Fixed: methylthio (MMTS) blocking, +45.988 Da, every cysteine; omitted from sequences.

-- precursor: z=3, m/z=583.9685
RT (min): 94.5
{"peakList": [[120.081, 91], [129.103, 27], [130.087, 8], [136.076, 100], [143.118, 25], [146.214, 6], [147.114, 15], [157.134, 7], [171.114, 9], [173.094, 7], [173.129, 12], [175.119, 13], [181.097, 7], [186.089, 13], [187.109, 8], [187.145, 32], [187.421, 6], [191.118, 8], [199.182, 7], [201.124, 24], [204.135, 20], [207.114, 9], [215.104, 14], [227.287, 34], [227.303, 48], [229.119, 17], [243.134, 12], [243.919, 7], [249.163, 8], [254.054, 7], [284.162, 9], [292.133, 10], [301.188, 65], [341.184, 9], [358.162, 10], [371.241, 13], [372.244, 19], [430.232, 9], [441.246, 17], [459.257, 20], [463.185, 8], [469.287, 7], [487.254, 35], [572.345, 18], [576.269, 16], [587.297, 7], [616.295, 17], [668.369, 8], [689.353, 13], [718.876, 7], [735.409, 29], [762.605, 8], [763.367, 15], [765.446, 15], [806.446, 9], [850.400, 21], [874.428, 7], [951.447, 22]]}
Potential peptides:
1. VDISTIGITSFEGPEGK [almost certain]
Mass error: +0.2 ppm | Share of listed intensity explained: 30% | Measured neutral mass: 1748.884 Da | Residues whose order the peaks leave open: V1-D2, I3-I8, P14-E15
Annotation: 120.08 -> F immonium | 129.10 -> y1-H2O | 130.09 -> y1-NH3 | 147.11 -> y1 | 187.11 -> a2 | 204.14 -> y2 | 215.10 -> b2 | 430.23 -> y4 | 487.25 -> y5 | 616.30 -> y6 | 668.37 -> b7-H2O | 763.37 -> y7 | 850.40 -> y8 | 951.45 -> y9

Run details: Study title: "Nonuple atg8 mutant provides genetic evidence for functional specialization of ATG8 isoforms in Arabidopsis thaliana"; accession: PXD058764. Biological source: Arabidopsis thaliana. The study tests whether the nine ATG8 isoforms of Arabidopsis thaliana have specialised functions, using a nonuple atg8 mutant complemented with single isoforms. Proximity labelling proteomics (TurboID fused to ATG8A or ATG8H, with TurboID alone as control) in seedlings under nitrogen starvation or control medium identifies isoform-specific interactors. Sample conditions: strain: Col-0; material: seedlings, 7-day-old; extract: streptavidin pull-down of biotinylated proteins, on-bead trypsin digest. Proteolysis: trypsin. Instrument: Orbitrap Exploris 480, HCD.